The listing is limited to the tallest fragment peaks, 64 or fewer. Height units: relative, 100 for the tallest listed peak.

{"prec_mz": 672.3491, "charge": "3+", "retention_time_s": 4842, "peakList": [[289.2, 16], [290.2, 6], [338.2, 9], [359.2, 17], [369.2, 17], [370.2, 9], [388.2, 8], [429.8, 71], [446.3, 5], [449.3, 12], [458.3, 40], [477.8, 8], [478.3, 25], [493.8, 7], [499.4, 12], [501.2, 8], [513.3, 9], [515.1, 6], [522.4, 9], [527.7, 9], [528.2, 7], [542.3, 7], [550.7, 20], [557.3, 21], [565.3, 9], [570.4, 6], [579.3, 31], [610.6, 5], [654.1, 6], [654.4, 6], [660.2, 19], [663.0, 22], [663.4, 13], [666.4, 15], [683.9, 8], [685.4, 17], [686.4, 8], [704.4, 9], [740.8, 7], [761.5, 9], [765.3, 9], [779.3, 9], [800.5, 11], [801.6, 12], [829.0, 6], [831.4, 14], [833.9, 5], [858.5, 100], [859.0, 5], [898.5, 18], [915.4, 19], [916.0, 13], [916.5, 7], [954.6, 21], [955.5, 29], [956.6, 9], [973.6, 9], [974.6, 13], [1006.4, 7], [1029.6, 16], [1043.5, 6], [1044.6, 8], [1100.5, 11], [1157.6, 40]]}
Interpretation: LKDISDEDIQPGFVVSPR
Probability: 99%
Mods: none
Elemental formula: C89H143N23O30
Mass error: -5.8 ppm
Bond coverage: 6 of 17
Neutral mass: 2014.025 Da
Order not shown by the fragments: L1-I9, F13-V14, S16-R18
Ions assigned: 359.2 [y3+] | 429.8 [y8++] | 458.3 [y4+] | 493.8 [y9++] | 557.3 [y5+ or b5+] | 570.4 [b10-H2O++] | 579.3 [b10++] | 654.4 [b6-H2O+] | 666.4 [precursor-H2O+++] | 704.4 [y6+] | 761.5 [y7+] | 779.3 [b14++] | 829.0 [b15++] | 858.5 [y8+] | 1029.6 [b9+] | 1157.6 [b10+]

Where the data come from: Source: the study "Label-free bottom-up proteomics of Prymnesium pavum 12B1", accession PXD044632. The sample material stems from Prymnesium parvum. Experimental condition: strain: 12B1; material: lyophilized cell pellet; extract: tryptic peptides (urea/SDS lysate). The sample was digested using trypsin. Mass spectrometer: Orbitrap Fusion. Fragmentation method: CID. Low-resolution MS/MS; allow 0.5 m/z on fragment masses.